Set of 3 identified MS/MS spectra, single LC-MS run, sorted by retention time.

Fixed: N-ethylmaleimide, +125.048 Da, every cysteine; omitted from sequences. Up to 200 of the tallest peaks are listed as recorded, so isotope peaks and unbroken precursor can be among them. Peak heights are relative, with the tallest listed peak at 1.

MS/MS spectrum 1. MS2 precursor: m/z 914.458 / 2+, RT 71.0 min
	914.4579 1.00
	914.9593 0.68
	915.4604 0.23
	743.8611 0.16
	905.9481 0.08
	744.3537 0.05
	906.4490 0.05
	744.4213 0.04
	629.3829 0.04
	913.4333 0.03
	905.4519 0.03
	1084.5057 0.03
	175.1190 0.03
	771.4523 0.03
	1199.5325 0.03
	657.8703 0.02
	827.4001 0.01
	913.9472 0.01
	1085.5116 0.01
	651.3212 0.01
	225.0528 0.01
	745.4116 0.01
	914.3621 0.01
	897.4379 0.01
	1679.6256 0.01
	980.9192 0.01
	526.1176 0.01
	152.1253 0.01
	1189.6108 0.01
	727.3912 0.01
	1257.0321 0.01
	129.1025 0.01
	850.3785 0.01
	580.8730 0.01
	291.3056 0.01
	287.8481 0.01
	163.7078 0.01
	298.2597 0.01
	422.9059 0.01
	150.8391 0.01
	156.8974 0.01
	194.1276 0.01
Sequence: LIDGQHYAADDVAQRR
Assignment confidence: 0.90
Competing matches: none
PTMs: none
Backbone bonds with an ion: 6 of 15
Measured neutral mass: 1826.901 Da
Fragment annotation: 175.1190 y1 | 629.3829 y5 | 651.3212 y11²⁺ | 727.3912 y6-NH3 | 743.8611 y13²⁺ | 827.4001 b7 | 905.4519 p-H2O²⁺ | 905.9481 p-NH3²⁺ | 906.4490 p-NH3²⁺ M+1 | 914.4579 p²⁺ | 914.9593 p²⁺ M+1 | 915.4604 p²⁺ M+2 | 1084.5057 b10 | 1085.5116 b10 M+1 | 1199.5325 b11

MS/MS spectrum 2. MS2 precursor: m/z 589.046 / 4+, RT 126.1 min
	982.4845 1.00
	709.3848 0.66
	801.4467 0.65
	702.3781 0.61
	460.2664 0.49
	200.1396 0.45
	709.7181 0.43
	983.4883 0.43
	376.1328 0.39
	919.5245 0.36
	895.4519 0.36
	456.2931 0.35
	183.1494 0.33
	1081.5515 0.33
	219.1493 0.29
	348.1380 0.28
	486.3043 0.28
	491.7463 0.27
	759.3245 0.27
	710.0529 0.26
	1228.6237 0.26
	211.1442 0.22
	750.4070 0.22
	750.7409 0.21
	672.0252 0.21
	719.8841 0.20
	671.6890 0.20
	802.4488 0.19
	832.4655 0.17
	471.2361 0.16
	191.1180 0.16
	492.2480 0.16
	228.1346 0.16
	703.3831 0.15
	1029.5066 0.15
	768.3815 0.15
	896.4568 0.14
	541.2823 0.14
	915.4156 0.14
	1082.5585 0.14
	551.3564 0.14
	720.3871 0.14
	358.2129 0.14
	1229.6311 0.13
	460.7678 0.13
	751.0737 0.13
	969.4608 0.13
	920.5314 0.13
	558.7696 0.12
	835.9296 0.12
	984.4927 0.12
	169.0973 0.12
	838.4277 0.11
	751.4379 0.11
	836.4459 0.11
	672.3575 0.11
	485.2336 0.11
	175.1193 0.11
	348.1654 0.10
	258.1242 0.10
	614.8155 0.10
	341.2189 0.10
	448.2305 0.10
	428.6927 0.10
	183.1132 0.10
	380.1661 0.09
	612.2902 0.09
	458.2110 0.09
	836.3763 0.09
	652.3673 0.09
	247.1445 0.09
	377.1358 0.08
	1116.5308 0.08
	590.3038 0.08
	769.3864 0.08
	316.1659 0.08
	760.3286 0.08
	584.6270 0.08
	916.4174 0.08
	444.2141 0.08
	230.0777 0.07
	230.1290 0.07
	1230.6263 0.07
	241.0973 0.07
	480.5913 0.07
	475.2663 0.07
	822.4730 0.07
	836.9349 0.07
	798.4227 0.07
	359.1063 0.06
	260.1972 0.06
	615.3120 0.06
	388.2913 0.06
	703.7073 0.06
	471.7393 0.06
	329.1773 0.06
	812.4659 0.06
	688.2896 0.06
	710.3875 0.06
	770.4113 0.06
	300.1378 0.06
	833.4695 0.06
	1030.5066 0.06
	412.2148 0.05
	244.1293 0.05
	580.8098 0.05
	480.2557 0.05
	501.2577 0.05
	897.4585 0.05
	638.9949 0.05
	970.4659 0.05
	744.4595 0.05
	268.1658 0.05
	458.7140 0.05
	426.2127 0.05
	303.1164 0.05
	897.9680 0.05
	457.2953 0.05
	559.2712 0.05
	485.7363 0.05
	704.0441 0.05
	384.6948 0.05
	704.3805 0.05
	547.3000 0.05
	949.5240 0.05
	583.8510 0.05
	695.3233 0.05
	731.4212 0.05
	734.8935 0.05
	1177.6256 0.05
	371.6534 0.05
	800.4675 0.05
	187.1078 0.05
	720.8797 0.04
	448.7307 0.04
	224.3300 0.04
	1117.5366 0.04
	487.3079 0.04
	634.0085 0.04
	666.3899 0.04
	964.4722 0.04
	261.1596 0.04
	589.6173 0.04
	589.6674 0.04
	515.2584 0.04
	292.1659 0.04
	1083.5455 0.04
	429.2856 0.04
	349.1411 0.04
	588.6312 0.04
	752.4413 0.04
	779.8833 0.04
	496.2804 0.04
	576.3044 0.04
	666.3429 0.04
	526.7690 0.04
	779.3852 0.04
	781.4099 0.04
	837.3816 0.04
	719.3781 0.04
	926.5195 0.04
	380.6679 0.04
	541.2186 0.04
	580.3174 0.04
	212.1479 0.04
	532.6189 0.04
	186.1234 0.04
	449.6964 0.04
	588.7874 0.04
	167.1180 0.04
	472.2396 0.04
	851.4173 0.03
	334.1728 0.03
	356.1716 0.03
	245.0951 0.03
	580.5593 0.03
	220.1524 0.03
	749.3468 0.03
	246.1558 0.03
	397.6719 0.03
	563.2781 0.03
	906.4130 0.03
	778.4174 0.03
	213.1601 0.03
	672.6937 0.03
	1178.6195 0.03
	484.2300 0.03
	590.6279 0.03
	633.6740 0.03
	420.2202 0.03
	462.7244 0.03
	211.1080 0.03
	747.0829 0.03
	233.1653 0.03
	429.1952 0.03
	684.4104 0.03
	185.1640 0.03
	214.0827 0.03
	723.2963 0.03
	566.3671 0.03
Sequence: GVAFHQQM[Oxidation]PLFVSGGDDYKIK
Assignment confidence: 0.99
Competing matches: none
PTMs: oxidation on M8
Backbone bonds with an ion: 13 of 20
Measured neutral mass: 2352.155 Da
Fragment annotation: 200.1396 a3 | 228.1346 b3 | 230.0777 GGD internal | 244.1293 VSG internal | 260.1972 y2 | 356.1716 AFH internal | 358.2129 PLF internal | 384.6948 b7²⁺ | 388.2913 y3 | 448.2305 y8²⁺ | 448.7307 y8²⁺ M+1 | 449.6964 b8-NH3²⁺ | 458.2110 b8²⁺ | 458.7140 b8²⁺ M+1 | 480.2557 y13³⁺ | 480.5913 y13³⁺ M+1 | 484.2300 AFHQ internal | 491.7463 y9²⁺ | 492.2480 y9²⁺ M+1 | 541.2186 HQQM[Oxidation] internal | 541.2823 y10²⁺ | 551.3564 y4 | 563.2781 b10²⁺ | 614.8155 y11²⁺ | 615.3120 y11²⁺ M+1 | 666.3899 y5 | 719.8841 y13²⁺ | 720.3871 y13²⁺ M+1 | 768.3815 b7 | 769.3864 b7 M+1 | 781.4099 y6 | 838.4277 y7 | 851.4173 b8-CH4SO | 895.4519 y8 | 896.4568 y8 M+1 | 897.4585 y8 M+2 | 915.4156 b8 | 916.4174 b8 M+1 | 964.4722 y9-H2O | 982.4845 y9 | 983.4883 y9 M+1 | 984.4927 y9 M+2 | 1081.5515 y10 | 1082.5585 y10 M+1 | 1228.6237 y11 | 1229.6311 y11 M+1 | 1230.6263 y11 M+2
Looks chimeric with: WAPAVGVVSYK, 2+, precursor 588.82. Ions: 258.1242 b2 | 426.2127 b4 | 496.2804 y4 | 652.3673 y6 | 751.4379 y7 | 822.4730 y8 | 919.5245 y9

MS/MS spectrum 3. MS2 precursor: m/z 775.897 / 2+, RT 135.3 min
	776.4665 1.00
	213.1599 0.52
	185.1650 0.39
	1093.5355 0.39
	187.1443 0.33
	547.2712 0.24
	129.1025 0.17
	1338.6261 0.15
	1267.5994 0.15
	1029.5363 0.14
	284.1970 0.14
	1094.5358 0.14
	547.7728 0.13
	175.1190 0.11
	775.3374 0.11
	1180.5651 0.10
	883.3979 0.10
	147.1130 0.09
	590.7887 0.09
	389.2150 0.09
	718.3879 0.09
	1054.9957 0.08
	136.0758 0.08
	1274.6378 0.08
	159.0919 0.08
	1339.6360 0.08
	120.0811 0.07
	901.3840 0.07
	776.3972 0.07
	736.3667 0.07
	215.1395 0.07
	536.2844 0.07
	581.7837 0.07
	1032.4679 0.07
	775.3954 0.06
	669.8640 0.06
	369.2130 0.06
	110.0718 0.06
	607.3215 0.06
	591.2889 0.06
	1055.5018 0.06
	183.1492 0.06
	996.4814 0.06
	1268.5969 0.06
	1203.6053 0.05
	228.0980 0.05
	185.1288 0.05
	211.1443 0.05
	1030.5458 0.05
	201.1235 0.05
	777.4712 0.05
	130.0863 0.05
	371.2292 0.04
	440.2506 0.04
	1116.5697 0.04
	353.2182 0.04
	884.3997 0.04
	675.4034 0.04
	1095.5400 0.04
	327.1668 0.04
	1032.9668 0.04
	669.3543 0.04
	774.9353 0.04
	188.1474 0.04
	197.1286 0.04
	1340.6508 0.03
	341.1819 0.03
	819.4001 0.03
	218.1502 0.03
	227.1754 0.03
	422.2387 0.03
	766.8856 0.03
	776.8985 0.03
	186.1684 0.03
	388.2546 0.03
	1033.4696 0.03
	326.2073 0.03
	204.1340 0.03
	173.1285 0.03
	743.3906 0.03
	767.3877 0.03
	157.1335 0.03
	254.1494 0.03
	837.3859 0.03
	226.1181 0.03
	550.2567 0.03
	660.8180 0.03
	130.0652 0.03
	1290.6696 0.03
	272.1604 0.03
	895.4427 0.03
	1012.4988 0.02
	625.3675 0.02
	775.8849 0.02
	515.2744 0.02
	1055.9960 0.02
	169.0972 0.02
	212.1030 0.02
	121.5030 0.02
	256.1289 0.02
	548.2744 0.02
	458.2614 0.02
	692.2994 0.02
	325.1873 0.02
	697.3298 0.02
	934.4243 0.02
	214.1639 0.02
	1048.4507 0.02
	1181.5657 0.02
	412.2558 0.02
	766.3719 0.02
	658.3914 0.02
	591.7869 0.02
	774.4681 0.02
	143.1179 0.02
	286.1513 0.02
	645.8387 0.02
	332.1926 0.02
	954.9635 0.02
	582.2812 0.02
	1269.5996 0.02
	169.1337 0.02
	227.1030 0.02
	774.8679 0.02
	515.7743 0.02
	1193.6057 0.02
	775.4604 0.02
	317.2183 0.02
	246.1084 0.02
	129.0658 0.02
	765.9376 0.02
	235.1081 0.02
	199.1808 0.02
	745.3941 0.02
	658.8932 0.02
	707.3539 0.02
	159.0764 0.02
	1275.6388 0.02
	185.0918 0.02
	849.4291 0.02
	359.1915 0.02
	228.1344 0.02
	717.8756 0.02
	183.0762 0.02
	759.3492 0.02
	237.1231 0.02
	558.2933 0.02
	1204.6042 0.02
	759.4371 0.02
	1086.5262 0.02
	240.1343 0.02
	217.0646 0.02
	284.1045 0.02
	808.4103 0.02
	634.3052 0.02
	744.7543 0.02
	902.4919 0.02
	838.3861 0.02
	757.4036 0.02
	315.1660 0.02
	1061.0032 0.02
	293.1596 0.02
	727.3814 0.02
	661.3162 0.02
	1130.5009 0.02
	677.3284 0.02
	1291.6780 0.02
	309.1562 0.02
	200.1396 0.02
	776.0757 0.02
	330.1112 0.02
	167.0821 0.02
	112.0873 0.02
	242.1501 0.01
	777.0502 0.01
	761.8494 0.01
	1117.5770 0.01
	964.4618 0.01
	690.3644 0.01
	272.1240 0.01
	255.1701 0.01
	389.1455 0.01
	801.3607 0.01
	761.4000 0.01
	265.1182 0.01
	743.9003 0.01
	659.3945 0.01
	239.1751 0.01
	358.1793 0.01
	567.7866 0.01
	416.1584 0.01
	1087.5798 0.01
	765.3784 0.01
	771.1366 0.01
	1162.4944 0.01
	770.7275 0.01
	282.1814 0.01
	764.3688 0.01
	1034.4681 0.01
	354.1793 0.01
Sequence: VLASSPIM[Oxidation]EAFGNAK
Assignment confidence: 0.99
Competing matches: none
PTMs: oxidation on M8
Backbone bonds with an ion: 13 of 14
Measured neutral mass: 1549.779 Da
Fragment annotation: 120.0811 Imm-F | 129.1025 y1-H2O | 130.0863 y1-NH3 | 147.1130 y1 | 157.1335 LA-CO internal | 159.0764 AS internal | 167.0821 SP-H2O internal | 183.1492 PI-CO internal | 185.0918 SP internal | 185.1288 LA internal | 185.1650 a2 | 186.1684 a2 M+1 | 200.1396 y2-H2O | 201.1235 y2-NH3 | 211.1443 PI internal | 213.1599 b2 | 214.1639 b2 M+1 | 218.1502 y2 | 228.0980 ASS-H2O internal | 246.1084 ASS internal | 254.1494 LAS-H2O internal | 272.1240 SSP internal | 272.1604 LAS internal | 284.1970 b3 | 315.1660 y3-NH3 | 332.1926 y3 | 353.2182 b4-H2O | 358.1793 PIM[Oxidation] internal | 359.1915 LASS internal | 371.2292 b4 | 389.2150 y4 | 440.2506 b5-H2O | 458.2614 b5 | 515.2744 y10-CH4SO²⁺ | 515.7743 y10-CH4SO²⁺ M+1 | 536.2844 y5 | 547.2712 y10²⁺ | 547.7728 y10²⁺ M+1 | 548.2744 y10²⁺ M+2 | 581.7837 y11-H2O²⁺ | 582.2812 y11-H2O²⁺ M+1 | 590.7887 y11²⁺ | 591.2889 y11²⁺ M+1 | 591.7869 y11²⁺ M+2 | 607.3215 y6 | 634.3052 y12²⁺ | 660.8180 y13-H2O²⁺ | 661.3162 y13-H2O²⁺ M+1 | 736.3667 y7 | 743.9003 p-CH4SO²⁺ | 766.8856 p-H2O²⁺ | 767.3877 p-H2O²⁺ M+1 | 819.4001 y8-CH4SO | 883.3979 y8 | 884.3997 y8 M+1 | 996.4814 y9 | 1029.5363 y10-CH4SO | 1030.5458 y10-CH4SO M+1 | 1093.5355 y10 | 1094.5358 y10 M+1 | 1095.5400 y10 M+2 | 1116.5697 y11-CH4SO | 1117.5770 y11-CH4SO M+1 | 1180.5651 y11 | 1181.5657 y11 M+1 | 1203.6053 y12-CH4SO | 1204.6042 y12-CH4SO M+1 | 1267.5994 y12 | 1268.5969 y12 M+1 | 1269.5996 y12 M+2 | 1274.6378 y13-CH4SO | 1275.6388 y13-CH4SO M+1 | 1338.6261 y13 | 1339.6360 y13 M+1 | 1340.6508 y13 M+2

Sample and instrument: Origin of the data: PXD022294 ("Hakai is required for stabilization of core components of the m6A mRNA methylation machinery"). Biological source: Drosophila melanogaster. Sample details: strain: S2R+; material: cells; genotype: control knockdown (lacZ dsRNA). Peptides were produced with trypsin as the protease. The spectra come from Q Exactive Plus, and fragmentation was by HCD.